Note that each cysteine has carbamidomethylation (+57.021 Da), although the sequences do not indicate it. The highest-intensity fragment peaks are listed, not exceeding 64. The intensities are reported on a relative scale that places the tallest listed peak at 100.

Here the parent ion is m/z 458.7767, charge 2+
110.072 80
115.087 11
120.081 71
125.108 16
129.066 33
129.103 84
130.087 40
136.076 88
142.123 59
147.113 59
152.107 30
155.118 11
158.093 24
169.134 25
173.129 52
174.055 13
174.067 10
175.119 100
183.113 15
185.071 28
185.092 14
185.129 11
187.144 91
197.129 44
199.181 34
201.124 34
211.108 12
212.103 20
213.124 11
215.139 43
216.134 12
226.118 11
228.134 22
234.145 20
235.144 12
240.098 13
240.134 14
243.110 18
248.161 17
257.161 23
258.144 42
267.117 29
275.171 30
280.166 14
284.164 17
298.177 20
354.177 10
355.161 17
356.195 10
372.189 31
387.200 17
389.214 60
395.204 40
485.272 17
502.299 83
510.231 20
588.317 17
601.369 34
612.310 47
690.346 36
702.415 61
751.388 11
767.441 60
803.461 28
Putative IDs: {"LTTVLNQK": 0.99}
Monoisotopic mass: 915.5389 Da | Matched intensity: 38% | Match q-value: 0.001 | Observed mass: 915.539 Da | Residues whose order the peaks leave open: none
Labelled peaks: 147.113 [y1]; 275.171 [y2]; 389.214 [y3]; 502.299 [y4]; 601.369 [y5]; 702.415 [y6]; 803.461 [y7]; 215.139 [b2]; 129.103 [y1-H2O]; 130.087 [y1-NH3]; 257.161 [y2-H2O]; 258.144 [y2-NH3]; 372.189 [y3-NH3]; 485.272 [y4-NH3]; 197.129 [b2-H2O]; 298.177 [b3-H2O]; 187.144 [a2]; 356.195 [internal LNQ]

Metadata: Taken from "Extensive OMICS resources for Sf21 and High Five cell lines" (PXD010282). Species listed for the study: Spodoptera frugiperda and Trichoplusia ni. The digest was prepared with trypsin. Fragment peaks have been charge-reduced to 1+ wherever their charge could be determined.